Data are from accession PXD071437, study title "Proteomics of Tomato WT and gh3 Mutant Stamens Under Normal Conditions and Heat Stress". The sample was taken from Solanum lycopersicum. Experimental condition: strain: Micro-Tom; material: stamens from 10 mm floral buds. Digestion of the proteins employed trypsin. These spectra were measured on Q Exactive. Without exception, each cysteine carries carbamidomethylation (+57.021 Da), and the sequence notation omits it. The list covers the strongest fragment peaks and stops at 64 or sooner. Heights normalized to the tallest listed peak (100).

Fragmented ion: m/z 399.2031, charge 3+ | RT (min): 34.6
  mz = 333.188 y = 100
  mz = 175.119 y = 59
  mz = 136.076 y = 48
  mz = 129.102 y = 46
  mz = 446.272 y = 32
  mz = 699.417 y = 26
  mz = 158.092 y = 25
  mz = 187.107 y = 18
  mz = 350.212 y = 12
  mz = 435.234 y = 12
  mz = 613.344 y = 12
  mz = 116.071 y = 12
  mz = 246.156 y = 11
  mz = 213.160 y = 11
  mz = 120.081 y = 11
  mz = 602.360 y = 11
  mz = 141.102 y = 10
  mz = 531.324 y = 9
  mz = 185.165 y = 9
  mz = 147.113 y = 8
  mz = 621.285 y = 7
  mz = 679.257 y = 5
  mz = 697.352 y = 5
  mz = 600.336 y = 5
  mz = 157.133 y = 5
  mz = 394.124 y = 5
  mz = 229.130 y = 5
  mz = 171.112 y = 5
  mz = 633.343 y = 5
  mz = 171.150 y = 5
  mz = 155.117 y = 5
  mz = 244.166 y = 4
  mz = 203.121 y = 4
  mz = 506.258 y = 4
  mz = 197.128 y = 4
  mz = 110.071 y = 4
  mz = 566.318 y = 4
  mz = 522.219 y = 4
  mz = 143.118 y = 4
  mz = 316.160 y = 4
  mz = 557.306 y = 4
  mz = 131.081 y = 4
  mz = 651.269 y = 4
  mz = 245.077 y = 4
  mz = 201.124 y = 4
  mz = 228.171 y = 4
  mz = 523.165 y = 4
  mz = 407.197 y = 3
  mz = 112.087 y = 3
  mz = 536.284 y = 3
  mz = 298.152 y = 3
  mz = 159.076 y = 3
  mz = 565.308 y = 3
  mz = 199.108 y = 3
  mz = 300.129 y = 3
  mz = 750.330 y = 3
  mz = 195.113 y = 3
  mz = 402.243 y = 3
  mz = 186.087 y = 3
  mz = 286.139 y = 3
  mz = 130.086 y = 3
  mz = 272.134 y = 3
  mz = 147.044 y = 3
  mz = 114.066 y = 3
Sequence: VKYDDELSAR (0.98)
Formula: C51H82N14O19
Share of listed intensity explained: 51%
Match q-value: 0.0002
Protein's organism: Solanum lycopersicum
Measured neutral mass: 1194.587 Da
Order taken from the database: V1-K2, Y3-D4
Peak annotations:
  mz = 333.188 y = 100 ann = y3
  mz = 175.119 y = 59 ann = y1
  mz = 136.076 y = 48 ann = imm. Y
  mz = 129.102 y = 46 ann = ?
  mz = 446.272 y = 32 ann = y4
  mz = 699.417 y = 26 ann = ?
  mz = 158.092 y = 25 ann = y1-NH3
  mz = 187.107 y = 18 ann = ?
  mz = 350.212 y = 12 ann = ?
  mz = 435.234 y = 12 ann = ?
  mz = 613.344 y = 12 ann = ?
  mz = 116.071 y = 12 ann = ?
  mz = 246.156 y = 11 ann = y2
  mz = 213.160 y = 11 ann = ?
  mz = 120.081 y = 11 ann = ?
  mz = 602.360 y = 11 ann = ?
  mz = 141.102 y = 10 ann = ?
  mz = 531.324 y = 9 ann = ?
  mz = 185.165 y = 9 ann = ?
  mz = 147.113 y = 8 ann = ?
  mz = 621.285 y = 7 ann = b5
  mz = 679.257 y = 5 ann = ?
  mz = 697.352 y = 5 ann = ?
  mz = 600.336 y = 5 ann = ?
  mz = 157.133 y = 5 ann = ?
  mz = 394.124 y = 5 ann = internal YDD
  mz = 229.130 y = 5 ann = y2-NH3
  mz = 171.112 y = 5 ann = ?
  mz = 633.343 y = 5 ann = ?
  mz = 171.150 y = 5 ann = ?
  mz = 155.117 y = 5 ann = ?
  mz = 244.166 y = 4 ann = ?
  mz = 203.121 y = 4 ann = ?
  mz = 506.258 y = 4 ann = b4
  mz = 197.128 y = 4 ann = ?
  mz = 110.071 y = 4 ann = ?
  mz = 566.318 y = 4 ann = ?
  mz = 522.219 y = 4 ann = internal KYDD
  mz = 143.118 y = 4 ann = ?
  mz = 316.160 y = 4 ann = y3-NH3
  mz = 557.306 y = 4 ann = y5-H2O
  mz = 131.081 y = 4 ann = internal SA-CO
  mz = 651.269 y = 4 ann = ?
  mz = 245.077 y = 4 ann = internal DE
  mz = 201.124 y = 4 ann = internal LS
  mz = 228.171 y = 4 ann = b2
  mz = 523.165 y = 4 ann = internal YDDE
  mz = 407.197 y = 3 ann = ?
  mz = 112.087 y = 3 ann = imm. R-NH3
  mz = 536.284 y = 3 ann = ?
  mz = 298.152 y = 3 ann = ?
  mz = 159.076 y = 3 ann = internal SA
  mz = 565.308 y = 3 ann = ?
  mz = 199.108 y = 3 ann = ?
  mz = 300.129 y = 3 ann = ?
  mz = 750.330 y = 3 ann = b6
  mz = 195.113 y = 3 ann = ?
  mz = 402.243 y = 3 ann = ?
  mz = 186.087 y = 3 ann = ?
  mz = 286.139 y = 3 ann = ?
  mz = 130.086 y = 3 ann = ?
  mz = 272.134 y = 3 ann = ?
  mz = 147.044 y = 3 ann = ?
  mz = 114.066 y = 3 ann = ?